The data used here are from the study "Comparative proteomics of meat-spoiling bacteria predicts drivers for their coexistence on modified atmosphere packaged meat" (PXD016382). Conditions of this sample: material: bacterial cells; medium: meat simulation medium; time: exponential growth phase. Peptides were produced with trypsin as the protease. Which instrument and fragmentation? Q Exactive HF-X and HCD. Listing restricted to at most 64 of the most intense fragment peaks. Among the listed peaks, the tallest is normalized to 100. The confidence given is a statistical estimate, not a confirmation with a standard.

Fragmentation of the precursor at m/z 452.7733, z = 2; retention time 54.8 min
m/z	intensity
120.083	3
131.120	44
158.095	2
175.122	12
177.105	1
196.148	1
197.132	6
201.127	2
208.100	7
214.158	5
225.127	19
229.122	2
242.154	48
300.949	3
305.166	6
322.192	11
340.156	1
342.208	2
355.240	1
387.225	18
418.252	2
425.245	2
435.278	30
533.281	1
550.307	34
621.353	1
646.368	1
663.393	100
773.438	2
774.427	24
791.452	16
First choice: LQIDIFR (confidence 0.99)
PTMs: none
Elemental formula: C42H69N11O11
Mass error: +15.7 ppm
Bond coverage: 6 of 6
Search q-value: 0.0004
Order not fixed by the main ion series: none
Fragment assignments: {"F immonium": 120.083, "y_1-NH3": 158.095, "y_1": 175.122, "internal ID-CO": 201.127, "a_2": 214.158, "b_2-NH3": 225.127, "internal ID": 229.122, "b_2": 242.154, "y_2-NH3": 305.166, "y_2": 322.192, "internal IDI": 342.208, "b_3": 355.240, "y_6-H2O++": 387.225, "y_3-NH3": 418.252, "y_3": 435.278, "y_4-NH3": 533.281, "y_4": 550.307, "y_5-NH3": 646.368, "y_5": 663.393, "y_6-H2O": 773.438, "y_6-NH3": 774.427, "y_6": 791.452}